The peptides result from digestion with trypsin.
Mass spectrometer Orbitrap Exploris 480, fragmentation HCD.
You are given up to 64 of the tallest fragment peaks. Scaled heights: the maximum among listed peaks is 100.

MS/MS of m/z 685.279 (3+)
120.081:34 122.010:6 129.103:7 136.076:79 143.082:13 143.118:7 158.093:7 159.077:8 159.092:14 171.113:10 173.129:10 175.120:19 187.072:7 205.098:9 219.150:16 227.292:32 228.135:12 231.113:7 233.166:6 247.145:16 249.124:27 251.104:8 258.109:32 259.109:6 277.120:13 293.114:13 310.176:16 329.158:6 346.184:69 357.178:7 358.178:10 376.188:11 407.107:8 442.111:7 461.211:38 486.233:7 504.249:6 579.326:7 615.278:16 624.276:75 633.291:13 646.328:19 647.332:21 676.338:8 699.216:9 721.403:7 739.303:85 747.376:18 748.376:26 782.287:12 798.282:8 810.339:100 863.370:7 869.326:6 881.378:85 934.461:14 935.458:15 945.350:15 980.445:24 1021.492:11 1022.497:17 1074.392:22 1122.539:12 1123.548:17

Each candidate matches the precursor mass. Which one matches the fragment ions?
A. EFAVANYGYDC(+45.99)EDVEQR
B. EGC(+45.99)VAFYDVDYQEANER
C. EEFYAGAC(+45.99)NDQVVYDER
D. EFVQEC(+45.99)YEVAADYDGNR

EFVQEC(+45.99)YEVAADYDGNR, candidate D.

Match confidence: high
Peak annotations: y1 +R 175.120, y3 +GN 346.184, y4 +D 461.211, y5 +Y 624.276, y6 +D 739.303, y7 +A 810.339, y8 +A 881.378, y9 +V 980.445, b2 +EF 277.120, b3 +V 376.188, b4 +Q 504.249, b5 +E 633.291, b6 +C(+45.99) 782.287, b7 +Y 945.350, b8 +E 1074.392, y1-NH3 158.093, y3-NH3 329.158, y8-H2O 863.370, b2-H2O 259.109, b3-H2O 358.178, b4-H2O 486.233, b5-H2O 615.278, a2 249.124, internal AA 143.082, internal VA-CO 143.118, internal AD-CO 159.077, internal VA 171.113, internal AD 187.072, internal FV-CO 219.150, internal VQ 228.135, internal FV 247.145, internal QE 258.109, internal YE 293.114, internal VQE 357.178, internal QEC(+45.99) 407.107, internal EC(+45.99)Y 442.111, immonium F 120.081, immonium Y 136.076